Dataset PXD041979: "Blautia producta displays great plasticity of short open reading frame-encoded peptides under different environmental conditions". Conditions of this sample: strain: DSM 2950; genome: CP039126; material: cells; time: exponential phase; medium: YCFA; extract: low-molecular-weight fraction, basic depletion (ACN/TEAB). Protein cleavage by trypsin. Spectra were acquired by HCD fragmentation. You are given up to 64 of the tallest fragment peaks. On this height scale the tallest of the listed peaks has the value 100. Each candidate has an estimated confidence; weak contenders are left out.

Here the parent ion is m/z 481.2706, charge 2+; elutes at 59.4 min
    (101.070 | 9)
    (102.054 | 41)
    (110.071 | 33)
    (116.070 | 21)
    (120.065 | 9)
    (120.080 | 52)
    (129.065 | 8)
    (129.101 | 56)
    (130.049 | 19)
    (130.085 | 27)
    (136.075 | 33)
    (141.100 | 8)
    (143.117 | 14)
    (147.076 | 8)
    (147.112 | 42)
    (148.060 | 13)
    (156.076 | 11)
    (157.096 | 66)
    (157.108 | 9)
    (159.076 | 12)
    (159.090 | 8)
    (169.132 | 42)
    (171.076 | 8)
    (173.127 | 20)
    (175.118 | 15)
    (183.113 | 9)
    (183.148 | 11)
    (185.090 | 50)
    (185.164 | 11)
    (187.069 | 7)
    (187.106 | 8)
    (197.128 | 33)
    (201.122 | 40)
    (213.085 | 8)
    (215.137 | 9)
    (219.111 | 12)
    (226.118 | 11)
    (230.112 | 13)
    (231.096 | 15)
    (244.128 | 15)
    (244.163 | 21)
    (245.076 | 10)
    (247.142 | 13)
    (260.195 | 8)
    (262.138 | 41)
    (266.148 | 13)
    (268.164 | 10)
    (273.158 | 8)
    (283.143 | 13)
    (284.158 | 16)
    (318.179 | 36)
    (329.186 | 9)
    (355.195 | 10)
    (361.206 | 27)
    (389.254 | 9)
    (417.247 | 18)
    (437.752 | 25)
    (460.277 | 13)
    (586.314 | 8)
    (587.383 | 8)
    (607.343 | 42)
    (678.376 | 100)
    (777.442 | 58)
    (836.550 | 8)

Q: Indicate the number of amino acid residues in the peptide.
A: Peptide length = 9 residues.

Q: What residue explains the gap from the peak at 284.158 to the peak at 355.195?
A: The difference is 71.037, which corresponds to alanine (A), residue mass 71.037.

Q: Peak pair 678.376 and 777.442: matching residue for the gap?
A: The gap amounts to 99.066; the matching residue is valine (V) at residue mass 99.068.

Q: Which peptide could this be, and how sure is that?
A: SPVAFVVDK
Probability: 99%

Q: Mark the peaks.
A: 678.376 (y6), 157.096 (a2), 777.442 (y7), 129.101 (y1-H2O), 120.080 (imm. F), 185.090 (b2), 147.112 (y1), 169.132 (int(PV-CO)), 607.343 (y5), 262.138 (y2), 318.179 (int(VAF)), 197.128 (int(PV)), 361.206 (y3), 130.085 (y1-NH3), 437.752 (y8++), 417.247 (int(VAFV)), 284.158 (b3), 244.128 (y2-H2O), 460.277 (y4), 266.148 (b3-H2O), 247.142 (int(FV)), 219.111 (int(AF)), 355.195 (b4), 268.164 (int(PVA))

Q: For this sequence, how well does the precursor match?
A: Taking 481.2713 as the calculated m/z, the error equals -1.4 ppm.

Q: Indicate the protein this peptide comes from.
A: LPXTG cell wall anchor domain-containing protein (GXM18_00980, A0ABX6JG19), residues 147 to 155.